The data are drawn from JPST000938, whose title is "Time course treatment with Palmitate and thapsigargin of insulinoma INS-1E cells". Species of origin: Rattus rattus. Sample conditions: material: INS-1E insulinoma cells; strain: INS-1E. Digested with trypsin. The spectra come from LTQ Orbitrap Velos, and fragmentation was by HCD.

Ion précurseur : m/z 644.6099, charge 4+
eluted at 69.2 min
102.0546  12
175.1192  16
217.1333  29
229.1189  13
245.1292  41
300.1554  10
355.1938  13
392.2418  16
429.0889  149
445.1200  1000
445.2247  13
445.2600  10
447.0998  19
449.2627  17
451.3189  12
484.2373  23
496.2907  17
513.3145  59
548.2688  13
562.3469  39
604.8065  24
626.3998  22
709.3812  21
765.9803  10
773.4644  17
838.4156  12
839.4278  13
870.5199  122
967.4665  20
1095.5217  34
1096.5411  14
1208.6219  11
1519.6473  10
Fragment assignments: y1 +R = 175.1192, y4 +PLQ = 513.3145, y5 +L = 626.3998, y6 +F = 773.4644, y7 +P = 870.5199, b1 +(+304.21)-S = 392.2418, b2 +G = 449.2627, b3 +I = 562.3469, b4 +M(+15.99) = 709.3812, b5 +E = 838.4156, b6 +E = 967.4665, b7 +Q = 1095.5217, b8 +L = 1208.6219, y4-NH3 = 496.2907, LDA internal = 300.1554, Imm-E = 102.0546, b7 M+1 = 1096.5411
Peptide matches:
- (+304.21)-SGIM(+15.99)EEQLLDAVVPFLPLQR (secure, 99%)
Chemical formula: C109[13C]7H191N28[15N]O34S; Precursor error: +2.7 ppm; Matched intensity: 25%; Bond coverage: 13 of 19; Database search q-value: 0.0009; Protein: Torsin-2A (Tor2a, Q6AYR4); Residues: 246-265; Order not fixed by the main ion series: L9-V13, P17-Q19